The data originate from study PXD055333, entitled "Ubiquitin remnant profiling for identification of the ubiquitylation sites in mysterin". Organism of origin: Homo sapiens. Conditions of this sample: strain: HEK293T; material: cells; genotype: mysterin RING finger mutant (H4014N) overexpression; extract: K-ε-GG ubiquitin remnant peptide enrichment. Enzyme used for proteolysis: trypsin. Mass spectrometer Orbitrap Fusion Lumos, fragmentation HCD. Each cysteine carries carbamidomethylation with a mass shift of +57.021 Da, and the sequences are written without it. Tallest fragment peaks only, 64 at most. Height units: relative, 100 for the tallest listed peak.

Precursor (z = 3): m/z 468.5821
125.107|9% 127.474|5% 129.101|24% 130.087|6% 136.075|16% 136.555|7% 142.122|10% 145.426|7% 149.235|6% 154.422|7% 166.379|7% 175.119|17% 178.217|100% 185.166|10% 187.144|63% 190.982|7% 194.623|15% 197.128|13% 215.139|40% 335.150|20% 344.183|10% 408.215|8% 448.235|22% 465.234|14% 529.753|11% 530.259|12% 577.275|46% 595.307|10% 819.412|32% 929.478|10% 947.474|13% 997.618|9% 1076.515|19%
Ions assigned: 187.144 is a2, 577.275 is y4, 215.139 is b2, 819.412 is y5, 448.235 is y3, 335.150 is y2, 1076.515 is y7, 175.119 is y1, 465.234 is y6-H2O 2+, 947.474 is y6, 197.128 is b2-H2O, 530.259 is y7-H2O 2+ M+1, 529.753 is y7-H2O 2+, 344.183 is internal TLE, 595.307 is y8 2+
Peptide: LTLEQK(gg)ELCR
Estimated confidence: firm, 99%
Modifications: a diglycine remnant of ubiquitin on K6
Theoretical neutral mass: 1402.7238 Da
Precursor mass error: +0.4 ppm
Backbone bonds with an ion: 8 of 9
From protein: NBAS subunit of NRZ tethering complex (NBAS, A2RRP1)